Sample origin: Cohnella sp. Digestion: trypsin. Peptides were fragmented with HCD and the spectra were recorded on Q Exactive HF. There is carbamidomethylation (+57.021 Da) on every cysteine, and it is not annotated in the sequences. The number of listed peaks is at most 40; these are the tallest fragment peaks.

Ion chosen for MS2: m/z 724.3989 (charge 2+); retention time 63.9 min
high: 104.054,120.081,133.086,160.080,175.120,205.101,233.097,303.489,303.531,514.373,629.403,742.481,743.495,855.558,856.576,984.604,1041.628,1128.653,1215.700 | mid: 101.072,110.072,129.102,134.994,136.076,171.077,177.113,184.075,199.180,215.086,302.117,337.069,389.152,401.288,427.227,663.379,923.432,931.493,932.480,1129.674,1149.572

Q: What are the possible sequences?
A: MTSSGEIIDLILR, high

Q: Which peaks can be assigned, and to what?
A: 104.054 is M immonium | 175.120 is y1 | 205.101 is a2 | 215.086 is b2-H2O | 233.097 is b2 | 302.117 is b3-H2O | 389.152 is b4-H2O | 401.288 is y3 | 514.373 is y4 | 629.403 is y5 | 742.481 is y6 | 855.558 is y7 | 984.604 is y8 | 1041.628 is y9 | 1128.653 is y10 | 1215.700 is y11